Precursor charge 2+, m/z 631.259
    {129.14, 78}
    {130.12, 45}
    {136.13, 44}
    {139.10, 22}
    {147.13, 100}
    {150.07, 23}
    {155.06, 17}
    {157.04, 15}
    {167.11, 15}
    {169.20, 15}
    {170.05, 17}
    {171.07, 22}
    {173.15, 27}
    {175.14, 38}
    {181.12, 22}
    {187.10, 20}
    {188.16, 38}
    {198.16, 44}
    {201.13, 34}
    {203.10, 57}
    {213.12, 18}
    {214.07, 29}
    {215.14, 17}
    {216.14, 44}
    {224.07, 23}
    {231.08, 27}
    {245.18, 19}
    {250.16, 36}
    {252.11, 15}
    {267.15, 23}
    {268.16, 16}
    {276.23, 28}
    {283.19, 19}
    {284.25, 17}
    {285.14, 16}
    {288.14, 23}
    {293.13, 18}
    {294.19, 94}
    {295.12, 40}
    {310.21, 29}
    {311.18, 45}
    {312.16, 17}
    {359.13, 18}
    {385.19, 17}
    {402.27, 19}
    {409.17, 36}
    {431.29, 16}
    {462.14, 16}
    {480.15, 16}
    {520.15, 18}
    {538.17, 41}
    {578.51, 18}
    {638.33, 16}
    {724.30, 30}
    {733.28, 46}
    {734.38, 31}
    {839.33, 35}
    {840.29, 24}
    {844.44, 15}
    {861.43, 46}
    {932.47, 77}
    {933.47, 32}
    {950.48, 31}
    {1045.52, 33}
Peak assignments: [(147.13, "y1 +K"), (294.19, "y2 +F"), (409.17, "y3 +D"), (839.33, "y7"), (129.14, "y1-H2O"), (276.23, "y2-H2O"), (520.15, "b4-H2O"), (267.15, "a2"), (538.17, "b4 or y4"), (724.30, "b6 or y6"), (840.29, "y7 M+1")]
First choice: M(ox)M(ox)QDSVEDFK
Certainty: secure
Chemical formula: C51H80N12O21S2
Matched intensity: 26%
Neutral mass: 1260.503 Da
Stretches of unproven order: M1-Q3, D4-E7

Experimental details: Sample from Mus musculus. Instrument: Orbitrap Fusion Lumos. The fragment scans are low resolution (about ±0.5 m/z).